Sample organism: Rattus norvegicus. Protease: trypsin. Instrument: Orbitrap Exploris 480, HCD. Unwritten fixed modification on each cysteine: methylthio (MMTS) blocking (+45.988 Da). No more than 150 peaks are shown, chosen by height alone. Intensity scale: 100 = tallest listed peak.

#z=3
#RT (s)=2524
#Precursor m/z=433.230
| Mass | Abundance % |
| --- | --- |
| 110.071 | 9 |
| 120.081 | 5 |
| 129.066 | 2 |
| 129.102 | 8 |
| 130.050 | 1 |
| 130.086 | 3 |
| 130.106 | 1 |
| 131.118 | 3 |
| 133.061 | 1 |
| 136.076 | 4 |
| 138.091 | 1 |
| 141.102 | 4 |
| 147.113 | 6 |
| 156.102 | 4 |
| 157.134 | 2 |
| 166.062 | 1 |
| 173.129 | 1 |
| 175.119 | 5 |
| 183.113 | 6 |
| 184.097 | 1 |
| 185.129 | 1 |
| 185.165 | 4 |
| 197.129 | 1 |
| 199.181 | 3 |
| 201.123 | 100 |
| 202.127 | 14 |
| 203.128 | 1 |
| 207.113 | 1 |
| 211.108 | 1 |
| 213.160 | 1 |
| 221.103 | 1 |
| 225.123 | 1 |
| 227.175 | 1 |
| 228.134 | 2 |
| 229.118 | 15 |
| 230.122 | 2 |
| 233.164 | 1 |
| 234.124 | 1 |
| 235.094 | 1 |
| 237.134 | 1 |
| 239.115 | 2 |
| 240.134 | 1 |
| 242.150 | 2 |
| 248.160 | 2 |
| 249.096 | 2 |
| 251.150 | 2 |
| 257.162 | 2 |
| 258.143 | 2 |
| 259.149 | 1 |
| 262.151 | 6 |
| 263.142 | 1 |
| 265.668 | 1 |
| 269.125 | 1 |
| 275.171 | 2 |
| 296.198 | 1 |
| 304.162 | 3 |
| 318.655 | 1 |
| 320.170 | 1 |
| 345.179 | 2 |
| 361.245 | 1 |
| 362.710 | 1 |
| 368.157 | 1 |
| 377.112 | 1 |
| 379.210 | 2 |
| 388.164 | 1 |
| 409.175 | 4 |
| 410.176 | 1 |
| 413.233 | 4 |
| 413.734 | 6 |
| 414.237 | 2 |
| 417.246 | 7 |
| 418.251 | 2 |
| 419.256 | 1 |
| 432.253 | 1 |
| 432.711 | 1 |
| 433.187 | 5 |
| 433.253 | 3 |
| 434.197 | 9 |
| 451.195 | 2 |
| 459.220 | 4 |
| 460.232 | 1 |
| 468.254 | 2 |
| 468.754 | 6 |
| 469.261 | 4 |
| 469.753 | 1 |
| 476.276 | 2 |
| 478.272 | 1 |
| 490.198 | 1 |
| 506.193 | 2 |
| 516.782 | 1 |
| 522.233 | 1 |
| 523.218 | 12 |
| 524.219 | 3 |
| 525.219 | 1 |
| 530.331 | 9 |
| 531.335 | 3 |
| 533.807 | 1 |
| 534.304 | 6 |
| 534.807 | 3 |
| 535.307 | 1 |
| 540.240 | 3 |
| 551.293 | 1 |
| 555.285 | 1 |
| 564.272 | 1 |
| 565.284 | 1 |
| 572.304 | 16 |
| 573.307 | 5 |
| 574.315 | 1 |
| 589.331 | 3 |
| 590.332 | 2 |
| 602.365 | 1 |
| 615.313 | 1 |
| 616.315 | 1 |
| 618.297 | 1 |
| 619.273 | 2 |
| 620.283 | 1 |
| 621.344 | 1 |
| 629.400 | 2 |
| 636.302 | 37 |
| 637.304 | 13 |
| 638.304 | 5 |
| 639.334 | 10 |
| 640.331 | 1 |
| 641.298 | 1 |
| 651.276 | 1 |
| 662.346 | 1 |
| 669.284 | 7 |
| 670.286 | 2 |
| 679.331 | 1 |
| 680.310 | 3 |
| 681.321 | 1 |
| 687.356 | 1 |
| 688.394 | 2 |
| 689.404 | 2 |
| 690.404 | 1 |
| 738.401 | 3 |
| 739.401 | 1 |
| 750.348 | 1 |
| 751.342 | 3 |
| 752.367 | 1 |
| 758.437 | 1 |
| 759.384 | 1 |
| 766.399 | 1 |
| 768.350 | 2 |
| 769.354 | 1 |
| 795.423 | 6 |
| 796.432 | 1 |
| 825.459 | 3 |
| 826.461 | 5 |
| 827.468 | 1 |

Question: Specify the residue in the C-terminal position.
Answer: Arginine [R].

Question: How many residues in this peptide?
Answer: A total of 11 residues.

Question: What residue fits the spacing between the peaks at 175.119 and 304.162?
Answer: A gap of 129.043 fits glutamate (E), residue mass 129.043.

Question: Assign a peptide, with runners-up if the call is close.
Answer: HTETAEVLLER
Certainty: 99%

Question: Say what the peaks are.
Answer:
175.12: y1
304.16: y2
417.25: y3
530.33: y4
265.67: y4^2+
629.40: y5
758.44: y6
239.12: b2
368.16: b3
540.24: b5
669.28: b6
768.35: b7
572.30: y10-NH3^2+
221.10: b2-H2O
451.20: b4-H2O
522.23: b5-H2O
651.28: b6-H2O
750.35: b7-H2O
110.07: Imm-H
418.25: y3 M+1
419.26: y3 M+2
531.34: y4 M+1
670.29: b6 M+1
769.35: b7 M+1

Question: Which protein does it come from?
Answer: 3-hydroxyisobutyryl-CoA hydrolase, mitochondrial (Hibch, Q5XIE6), residues 31 to 41.

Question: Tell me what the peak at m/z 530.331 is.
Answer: That's y4 at m/z 530.331, in other words the last 4 residues (LLER), charge 1+.

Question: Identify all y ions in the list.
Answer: y1, y2, y3, y4, y5 and y6.